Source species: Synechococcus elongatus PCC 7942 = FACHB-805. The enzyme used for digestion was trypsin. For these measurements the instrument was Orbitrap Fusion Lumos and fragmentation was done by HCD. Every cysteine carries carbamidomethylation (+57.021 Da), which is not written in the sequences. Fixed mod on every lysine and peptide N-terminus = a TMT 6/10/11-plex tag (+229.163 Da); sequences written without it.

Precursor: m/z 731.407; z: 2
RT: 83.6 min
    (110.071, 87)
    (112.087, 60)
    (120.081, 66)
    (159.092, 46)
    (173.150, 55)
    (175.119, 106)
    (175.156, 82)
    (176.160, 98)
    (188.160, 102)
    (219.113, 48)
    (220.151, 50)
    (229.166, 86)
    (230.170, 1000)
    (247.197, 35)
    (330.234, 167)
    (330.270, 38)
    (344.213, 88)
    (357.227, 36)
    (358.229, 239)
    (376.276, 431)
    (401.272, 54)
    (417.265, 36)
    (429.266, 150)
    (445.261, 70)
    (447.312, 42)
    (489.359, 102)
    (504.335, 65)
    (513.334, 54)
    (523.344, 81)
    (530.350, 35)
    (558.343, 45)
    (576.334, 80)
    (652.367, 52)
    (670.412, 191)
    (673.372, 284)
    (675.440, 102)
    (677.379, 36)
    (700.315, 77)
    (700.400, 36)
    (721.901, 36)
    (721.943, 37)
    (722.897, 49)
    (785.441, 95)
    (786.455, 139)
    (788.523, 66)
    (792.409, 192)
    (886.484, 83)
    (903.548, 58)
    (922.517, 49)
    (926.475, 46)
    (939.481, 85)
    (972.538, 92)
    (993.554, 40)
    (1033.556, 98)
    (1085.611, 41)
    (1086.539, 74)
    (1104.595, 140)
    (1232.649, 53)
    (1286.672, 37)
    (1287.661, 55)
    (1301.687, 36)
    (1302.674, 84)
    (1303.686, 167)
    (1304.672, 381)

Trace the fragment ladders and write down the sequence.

The precursor is at m/z 731.407, its charge is 2+, and its neutral mass is 1460.799 Da.

The y ladder begins at 19.018 (water plus a proton) and is read from the C-terminus:
y1 376.276: +357.258 = K(+229.16)
y2 523.344: +147.068 = F
y3 670.412: +147.068 = F
y4 785.441: +115.029 = D
y5 886.484: +101.043 = T
y6 1033.556: +147.072 = F
y7 1104.595: +71.039 = A
Whole peptide (MH+) minus the last y ion: 357.21 = Q with the terminal +229.16

b ladder as read from the N-terminus, with a proton (1.007) as the base:
b1 358.229: +357.222 = Q with the terminal +229.16
b2 429.266: +71.037 = A
b3 576.334: +147.068 = F
b4 677.379: +101.045 = T
b5 792.409: +115.030 = D
b6 939.481: +147.072 = F
b7 1086.539: +147.058 = F
Between the last b ion and the whole peptide (MH+ - H2O): 357.26 = K(+229.16)

The matching sequence is QAFTDFFK, which has a calculated mass of 1460.807 Da.

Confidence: 0.99
Annotated peaks: intact tag = 230.170; y1 = 376.276; b1 = 358.229; b5 = 792.409; y3 = 670.412; a1 = 330.234; b2 = 429.266; y7 = 1104.595; y6 = 1033.556; y4 = 785.441; b6 = 939.481; y5 = 886.484; y2 = 523.344; b3 = 576.334; b7 = 1086.539; F immonium = 120.081; a2 = 401.272; parent-NH3²⁺ = 722.897; b4 = 677.379